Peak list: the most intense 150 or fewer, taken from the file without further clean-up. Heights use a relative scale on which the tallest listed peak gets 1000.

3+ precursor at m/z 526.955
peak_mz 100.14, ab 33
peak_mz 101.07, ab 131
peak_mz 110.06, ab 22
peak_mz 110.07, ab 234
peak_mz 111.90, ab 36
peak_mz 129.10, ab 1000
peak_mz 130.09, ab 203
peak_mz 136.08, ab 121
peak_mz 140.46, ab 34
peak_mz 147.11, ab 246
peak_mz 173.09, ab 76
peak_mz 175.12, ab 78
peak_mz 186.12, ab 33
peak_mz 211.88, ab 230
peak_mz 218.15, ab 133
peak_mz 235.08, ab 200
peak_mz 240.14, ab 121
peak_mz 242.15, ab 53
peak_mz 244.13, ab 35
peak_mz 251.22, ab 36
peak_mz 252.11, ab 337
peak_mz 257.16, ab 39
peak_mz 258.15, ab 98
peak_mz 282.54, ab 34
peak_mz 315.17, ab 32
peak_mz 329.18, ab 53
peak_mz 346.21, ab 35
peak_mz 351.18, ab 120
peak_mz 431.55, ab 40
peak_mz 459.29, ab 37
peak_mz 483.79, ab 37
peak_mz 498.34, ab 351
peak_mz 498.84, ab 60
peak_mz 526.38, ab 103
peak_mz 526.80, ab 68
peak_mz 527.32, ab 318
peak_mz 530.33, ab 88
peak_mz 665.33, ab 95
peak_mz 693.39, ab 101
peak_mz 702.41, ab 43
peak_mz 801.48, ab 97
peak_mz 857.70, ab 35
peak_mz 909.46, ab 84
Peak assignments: 101.07 [immonium Q], 129.10 [y1-H2O], 130.09 [y1-NH3], 136.08 [immonium Y], 147.11 [y1], 218.15 [y2], 240.14 [b2-NH3], 257.16 [b2], 329.18 [y3-NH3], 346.21 [y3], 459.29 [y4], 530.33 [y5], 693.39 [y6], 909.46 [y8]
Peptide matches:
  KQLGDKSEYALQAK (near certain, 99%)
Modifications: none; Share of listed intensity explained: 45%; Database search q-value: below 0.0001; Protein's organism: Bacillus subtilis; Precursor neutral mass: 1577.843 Da

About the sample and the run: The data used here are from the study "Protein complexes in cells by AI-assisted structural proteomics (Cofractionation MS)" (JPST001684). The sample was sourced from Bacillus subtilis subsp. subtilis str. 168. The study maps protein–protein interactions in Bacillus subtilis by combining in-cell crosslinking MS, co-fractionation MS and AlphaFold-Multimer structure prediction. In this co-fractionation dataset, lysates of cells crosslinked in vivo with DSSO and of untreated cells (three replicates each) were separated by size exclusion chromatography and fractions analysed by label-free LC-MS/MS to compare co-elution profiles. Experimental condition: strain: 168. Protease for the digest: trypsin. For these measurements the instrument was Q Exactive.